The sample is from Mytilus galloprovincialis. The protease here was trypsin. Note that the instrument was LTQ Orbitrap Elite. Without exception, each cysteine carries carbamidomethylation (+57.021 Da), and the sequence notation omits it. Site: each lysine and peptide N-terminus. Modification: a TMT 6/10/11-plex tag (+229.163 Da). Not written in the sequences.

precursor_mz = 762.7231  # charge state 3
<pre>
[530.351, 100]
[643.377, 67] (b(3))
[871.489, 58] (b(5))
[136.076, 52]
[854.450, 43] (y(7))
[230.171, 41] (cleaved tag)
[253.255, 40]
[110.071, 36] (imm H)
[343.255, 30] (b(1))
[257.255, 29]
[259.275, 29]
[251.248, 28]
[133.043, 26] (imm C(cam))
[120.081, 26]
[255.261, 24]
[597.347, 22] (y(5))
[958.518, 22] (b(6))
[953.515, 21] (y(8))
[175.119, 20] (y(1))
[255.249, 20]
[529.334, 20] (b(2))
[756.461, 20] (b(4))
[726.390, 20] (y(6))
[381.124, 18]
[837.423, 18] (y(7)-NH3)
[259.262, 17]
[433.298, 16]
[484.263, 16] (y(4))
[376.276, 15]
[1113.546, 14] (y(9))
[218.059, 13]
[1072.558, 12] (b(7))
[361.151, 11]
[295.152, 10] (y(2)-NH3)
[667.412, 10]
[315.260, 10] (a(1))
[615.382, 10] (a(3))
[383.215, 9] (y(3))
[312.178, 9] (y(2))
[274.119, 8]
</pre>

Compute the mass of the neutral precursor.
That works out to 2285.147 Da: (m/z − 1.00728) × 3.

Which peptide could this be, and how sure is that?
* LWNLDSNTCVQEITAHR (99%)

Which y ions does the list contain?
y1, y2, y3, y4, y5, y6, y7, y8 and y9.